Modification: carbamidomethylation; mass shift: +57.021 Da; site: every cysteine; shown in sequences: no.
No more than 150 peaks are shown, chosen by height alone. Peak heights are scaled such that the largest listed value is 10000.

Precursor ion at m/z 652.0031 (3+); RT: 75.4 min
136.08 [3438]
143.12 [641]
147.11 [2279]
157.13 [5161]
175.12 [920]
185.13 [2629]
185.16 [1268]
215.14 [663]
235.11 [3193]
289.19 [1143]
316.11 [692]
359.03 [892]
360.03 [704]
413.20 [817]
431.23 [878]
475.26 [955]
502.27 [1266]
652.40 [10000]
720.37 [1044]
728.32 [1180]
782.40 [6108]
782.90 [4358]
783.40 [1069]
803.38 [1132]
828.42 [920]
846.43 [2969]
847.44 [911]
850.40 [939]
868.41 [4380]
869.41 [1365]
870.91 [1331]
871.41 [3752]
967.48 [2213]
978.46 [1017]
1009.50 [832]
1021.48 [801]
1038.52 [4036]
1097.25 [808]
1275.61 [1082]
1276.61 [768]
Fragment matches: 147.11 is y1 +K | 289.19 is y3 +AA | 868.41 is y10 | 967.48 is y11 +V | 1038.52 is y12 +A | 782.40 is y17++ | 803.38 is b7 | 850.40 is y10-H2O | 1021.48 is y12-NH3 | 235.11 is a2 | 157.13 is int IA-CO | 185.13 is int IA | 413.20 is int PDTV | 782.90 is y17++ 13C | 783.40 is y17++ 13C2 | 869.41 is y10 13C
Possible identities:
1. DFKPDTVIAVGGGSALDAAK, carrying a sodium ion in place of a proton (+21.982 Da) at an undetermined site - 40%

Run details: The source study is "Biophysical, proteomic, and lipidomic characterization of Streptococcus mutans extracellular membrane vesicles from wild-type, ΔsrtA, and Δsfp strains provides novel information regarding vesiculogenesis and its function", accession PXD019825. Sample species: Streptococcus mutans serotype C. Sample details: material: cytoplasmic membrane; medium: Terleckyj defined medium; genotype: srtA deletion. Proteins were proteolysed with trypsin. Instrument of acquisition: Q Exactive HF.